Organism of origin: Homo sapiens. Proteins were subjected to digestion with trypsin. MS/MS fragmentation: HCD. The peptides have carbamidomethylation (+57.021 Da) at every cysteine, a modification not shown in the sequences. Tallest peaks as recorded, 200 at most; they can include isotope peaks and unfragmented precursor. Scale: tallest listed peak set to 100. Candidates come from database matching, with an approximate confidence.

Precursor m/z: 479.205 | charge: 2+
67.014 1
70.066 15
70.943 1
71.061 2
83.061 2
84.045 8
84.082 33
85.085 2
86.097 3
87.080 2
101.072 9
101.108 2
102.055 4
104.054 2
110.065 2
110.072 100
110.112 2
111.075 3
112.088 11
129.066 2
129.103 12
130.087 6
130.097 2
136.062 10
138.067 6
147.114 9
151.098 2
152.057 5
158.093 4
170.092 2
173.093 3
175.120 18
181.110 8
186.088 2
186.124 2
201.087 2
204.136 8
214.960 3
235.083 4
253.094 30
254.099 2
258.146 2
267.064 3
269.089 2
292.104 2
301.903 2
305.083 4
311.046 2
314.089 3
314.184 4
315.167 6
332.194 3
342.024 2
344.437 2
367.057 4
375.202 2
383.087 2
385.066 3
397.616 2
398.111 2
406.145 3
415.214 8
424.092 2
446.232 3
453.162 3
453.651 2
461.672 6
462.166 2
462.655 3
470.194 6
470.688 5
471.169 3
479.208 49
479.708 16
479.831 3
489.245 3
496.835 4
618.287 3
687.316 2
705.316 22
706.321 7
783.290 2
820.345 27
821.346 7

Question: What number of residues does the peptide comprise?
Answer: Residues: 8.

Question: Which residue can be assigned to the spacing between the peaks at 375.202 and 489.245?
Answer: A residue mass of 114.043, that of asparagine (N), matches the observed gap of 114.043.

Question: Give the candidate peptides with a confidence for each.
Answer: HDSENAER, 0.99

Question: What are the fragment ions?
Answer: imm E-H2O at 84.045, imm E at 102.055, imm H at 110.072, imm H 13C at 111.075, imm R-NH3 at 112.088, y1-NH3 at 158.093, internal-AE-CO at 173.093, y1 at 175.120, internal-NA at 186.088, internal-AE at 201.087, b4++ at 235.083, b2 at 253.094, b2 13C at 254.099, b5++ at 292.104, y3 at 375.202, p-H2O++ at 470.194, p-NH3++ at 470.688, p++ at 479.208, p++ 13C at 479.708, y4 at 489.245, y5 at 618.287, y6-H2O at 687.316, y6 at 705.316, y6 13C at 706.321, b7 at 783.290, y7 at 820.345, y7 13C at 821.346

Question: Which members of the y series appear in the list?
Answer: y1, y3, y4, y5, y6 and y7.